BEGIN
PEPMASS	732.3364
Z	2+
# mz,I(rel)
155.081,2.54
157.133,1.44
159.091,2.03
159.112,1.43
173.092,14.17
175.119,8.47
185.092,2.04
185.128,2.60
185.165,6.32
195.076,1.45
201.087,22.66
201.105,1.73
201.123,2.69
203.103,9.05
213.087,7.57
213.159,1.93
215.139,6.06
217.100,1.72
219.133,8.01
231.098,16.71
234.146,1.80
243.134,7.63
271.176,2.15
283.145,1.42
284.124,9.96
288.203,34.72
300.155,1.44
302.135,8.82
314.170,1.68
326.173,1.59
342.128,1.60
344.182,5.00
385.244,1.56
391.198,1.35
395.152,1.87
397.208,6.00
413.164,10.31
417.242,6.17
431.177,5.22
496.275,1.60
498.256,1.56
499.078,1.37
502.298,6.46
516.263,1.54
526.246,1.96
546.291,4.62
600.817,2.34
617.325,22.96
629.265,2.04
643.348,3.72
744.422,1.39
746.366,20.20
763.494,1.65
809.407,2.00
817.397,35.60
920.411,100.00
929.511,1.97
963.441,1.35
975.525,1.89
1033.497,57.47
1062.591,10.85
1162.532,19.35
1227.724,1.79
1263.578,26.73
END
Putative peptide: AETELCAEAEELR
Confidence: confident, 99%
Modifications: none | Molecular formula: C59H98N16O25S | Calculated monoisotopic mass: 1462.6610 Da | Precursor error: -1.9 ppm | Source protein: Myosin-9 (MYH9, P35579) | Observed mass: 1462.658 Da | Peptide ends: one end was not made by the enzyme
Peak assignments:
| m/z | ion |
|---|---|
| 173.092 | a2 |
| 175.119 | y1 |
| 201.087 | b2 |
| 203.103 | ET-28 internal |
| 213.087 | ET-18 internal |
| 215.139 | EL-28 internal |
| 217.100 | LC internal |
| 231.098 | ET internal |
| 243.134 | EL internal |
| 271.176 | y2-17 |
| 284.124 | b3-18 |
| 288.203 | y2 |
| 302.135 | b3 |
| 326.173 | TEL-18 internal |
| 344.182 | TEL internal |
| 413.164 | b4-18 |
| 417.242 | y3 |
| 431.177 | b4 |
| 526.246 | b5-18 |
| 546.291 | y4 |
| 617.325 | y5 |
| 629.265 | b6-18 |
| 746.366 | y6 |
| 817.397 | y7 |
| 920.411 | y8 |
| 1033.497 | y9 |
| 1162.532 | y10 |
| 1263.578 | y11 |

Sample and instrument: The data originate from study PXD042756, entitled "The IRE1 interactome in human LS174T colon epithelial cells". The origin of the sample is Homo sapiens. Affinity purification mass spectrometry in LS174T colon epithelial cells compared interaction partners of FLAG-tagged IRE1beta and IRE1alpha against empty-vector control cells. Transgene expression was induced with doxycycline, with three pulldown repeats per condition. Sample conditions: strain: LS174T; material: colon epithelial cell line. The proteins underwent trypsin digestion. Instrument used: Q Exactive. These are deconvoluted peaks, so an ion of higher charge, the precursor included, can appear at its 1+ m/z.